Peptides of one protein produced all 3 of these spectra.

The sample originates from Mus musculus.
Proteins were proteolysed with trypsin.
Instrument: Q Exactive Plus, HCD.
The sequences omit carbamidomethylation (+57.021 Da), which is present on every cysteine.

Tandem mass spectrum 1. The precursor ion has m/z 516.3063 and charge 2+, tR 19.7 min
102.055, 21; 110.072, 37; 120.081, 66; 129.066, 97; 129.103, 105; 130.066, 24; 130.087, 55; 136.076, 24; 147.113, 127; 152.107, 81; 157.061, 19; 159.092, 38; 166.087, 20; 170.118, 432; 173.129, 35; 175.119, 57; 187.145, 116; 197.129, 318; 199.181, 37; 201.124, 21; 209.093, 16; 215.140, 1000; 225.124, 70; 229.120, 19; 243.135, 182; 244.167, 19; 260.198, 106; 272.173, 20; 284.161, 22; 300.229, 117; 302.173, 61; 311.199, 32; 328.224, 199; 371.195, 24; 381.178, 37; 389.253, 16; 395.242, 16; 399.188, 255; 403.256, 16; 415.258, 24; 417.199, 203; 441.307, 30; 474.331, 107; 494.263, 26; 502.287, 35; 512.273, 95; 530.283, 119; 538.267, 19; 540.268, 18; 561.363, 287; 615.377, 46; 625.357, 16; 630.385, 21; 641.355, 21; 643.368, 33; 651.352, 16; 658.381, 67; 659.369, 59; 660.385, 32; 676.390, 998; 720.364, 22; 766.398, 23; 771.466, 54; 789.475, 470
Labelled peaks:
215.140: a2+
676.390: y5+
789.475: y6+
561.363: y4+
399.188: internal-DSK[hydroxyisobutyryl]-H2O
417.199: internal-DSK[hydroxyisobutyryl]
328.224: a3+
243.135: b2+
147.113: y1+
530.283: internal-LDSK[hydroxyisobutyryl]
474.331: y3+
260.198: y2+
129.103: y1-H2O+
225.124: b2-H2O+
658.381: y5-H2O+
302.173: internal-SK[hydroxyisobutyryl]
659.369: y5-NH3+
130.087: y1-NH3+
771.466: y6-H2O+
415.258: internal-SK[hydroxyisobutyryl]I
284.161: internal-SK[hydroxyisobutyryl]-H2O
102.055: a1+
201.124: internal-LD-CO
229.120: internal-LD
540.268: b5-H2O+
395.242: y6++
Candidate sequences:
- EILDSK[hydroxyisobutyryl]IK: fairly high, 90%

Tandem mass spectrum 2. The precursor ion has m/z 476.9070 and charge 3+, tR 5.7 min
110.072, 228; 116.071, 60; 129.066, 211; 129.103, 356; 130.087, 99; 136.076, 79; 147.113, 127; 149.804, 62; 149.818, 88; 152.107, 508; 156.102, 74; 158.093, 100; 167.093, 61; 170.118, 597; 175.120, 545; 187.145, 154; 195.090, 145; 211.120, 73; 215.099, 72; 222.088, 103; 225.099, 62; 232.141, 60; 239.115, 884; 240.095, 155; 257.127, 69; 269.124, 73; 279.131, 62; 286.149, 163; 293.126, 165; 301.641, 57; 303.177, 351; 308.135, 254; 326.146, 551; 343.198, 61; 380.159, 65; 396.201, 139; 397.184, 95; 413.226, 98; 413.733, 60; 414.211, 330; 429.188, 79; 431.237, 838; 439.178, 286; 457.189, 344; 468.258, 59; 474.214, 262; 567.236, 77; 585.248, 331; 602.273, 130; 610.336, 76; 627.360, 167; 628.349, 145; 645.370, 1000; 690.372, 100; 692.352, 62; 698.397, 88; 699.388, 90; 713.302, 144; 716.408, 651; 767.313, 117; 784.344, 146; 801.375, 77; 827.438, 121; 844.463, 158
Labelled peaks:
645.370: y4+
239.115: b2+
431.237: y3+
716.408: y5+
326.146: b3+
175.120: y1+
303.177: y2+
457.189: b4+
585.248: b5+
414.211: y3-NH3+
439.178: b4-H2O+
308.135: b3-H2O+
110.072: immonium H
627.360: y4-H2O+
293.126: b5++
286.149: y2-NH3+
844.463: y6+
784.344: b7+
628.349: y4-NH3+
713.302: b6+
827.438: y6-NH3+
767.313: b7-NH3+
158.093: y1-NH3+
413.226: y3-H2O+
699.388: y5-NH3+
567.236: b5-H2O+
211.120: a2+
257.127: internal-QQ
225.099: internal-HS
343.198: internal-K[hydroxyisobutyryl]Q
Candidate sequences:
- THSMQQAK[hydroxyisobutyryl]QQR: fairly high, 90%

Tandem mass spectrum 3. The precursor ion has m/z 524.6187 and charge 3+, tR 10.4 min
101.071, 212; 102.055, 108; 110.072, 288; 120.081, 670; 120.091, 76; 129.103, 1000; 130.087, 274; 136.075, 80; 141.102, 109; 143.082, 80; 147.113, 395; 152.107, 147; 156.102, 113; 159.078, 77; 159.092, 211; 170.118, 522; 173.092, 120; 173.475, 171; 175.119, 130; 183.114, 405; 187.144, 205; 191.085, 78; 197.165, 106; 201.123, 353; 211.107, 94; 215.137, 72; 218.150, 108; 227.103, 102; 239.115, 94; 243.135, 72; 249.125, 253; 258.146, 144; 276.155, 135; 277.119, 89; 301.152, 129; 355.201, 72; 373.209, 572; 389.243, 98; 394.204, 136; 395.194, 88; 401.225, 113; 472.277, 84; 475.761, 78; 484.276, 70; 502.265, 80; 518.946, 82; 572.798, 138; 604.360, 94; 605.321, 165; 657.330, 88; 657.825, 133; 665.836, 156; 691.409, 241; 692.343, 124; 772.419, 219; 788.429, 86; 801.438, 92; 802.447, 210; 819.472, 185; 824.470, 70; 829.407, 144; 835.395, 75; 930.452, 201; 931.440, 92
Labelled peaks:
129.103: y1-H2O+
147.113: y1+
201.123: y2-NH3+
110.072: immonium H
130.087: y1-NH3+
101.071: immonium Q
159.092: immonium W
930.452: y8+
605.321: y5+
665.836: y10++
829.407: y7+
572.798: y9++
692.343: y6+
218.150: y2+
657.330: y10-NH3++
518.946: p-NH3+++
502.265: internal-WK[hydroxyisobutyryl]T
475.761: b7-NH3++
484.276: b7++
Candidate sequences:
- KLWK[hydroxyisobutyryl]THSMQQAK: fairly high, 85%

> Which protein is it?
Oxidation resistance protein 1 (Oxr1, Q4KMM3).

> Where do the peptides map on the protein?
EILDSKIK (276-283), KLWKTHSMQQAK (497-508), THSMQQAKQQR (501-511).

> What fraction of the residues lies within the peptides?
23 out of 866 residues (3%).